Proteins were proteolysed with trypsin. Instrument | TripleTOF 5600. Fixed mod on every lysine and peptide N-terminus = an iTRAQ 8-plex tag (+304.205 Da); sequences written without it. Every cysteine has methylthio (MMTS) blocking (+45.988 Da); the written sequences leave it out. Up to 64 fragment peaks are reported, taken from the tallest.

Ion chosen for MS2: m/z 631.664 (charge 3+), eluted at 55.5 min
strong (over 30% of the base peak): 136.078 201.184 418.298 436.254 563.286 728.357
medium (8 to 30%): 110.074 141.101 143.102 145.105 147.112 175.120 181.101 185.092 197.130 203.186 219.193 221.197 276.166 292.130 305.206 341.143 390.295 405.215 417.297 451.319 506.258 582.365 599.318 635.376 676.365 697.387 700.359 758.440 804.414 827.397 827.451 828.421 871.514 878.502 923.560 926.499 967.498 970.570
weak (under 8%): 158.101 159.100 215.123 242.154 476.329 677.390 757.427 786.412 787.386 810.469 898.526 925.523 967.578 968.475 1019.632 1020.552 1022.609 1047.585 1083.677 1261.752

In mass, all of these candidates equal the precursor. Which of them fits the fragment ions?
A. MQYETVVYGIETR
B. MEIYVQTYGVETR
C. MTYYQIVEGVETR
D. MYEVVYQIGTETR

D fits best. Count of matched b and y ions: 4 for A, 4 for B, 5 for C and 12 for D.

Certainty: confident, 99%
Matched peaks:
  136.078 imm(Y)
  563.286 y5
  436.254 b1
  728.357 b3
  676.365 y6
  926.499 b5
  599.318 b2
  967.498 y8
  175.120 y1
  276.166 y2
  700.359 a3
  804.414 y7
  405.215 y3
  506.258 y4
  786.412 y7-H2O
  787.386 y7-NH3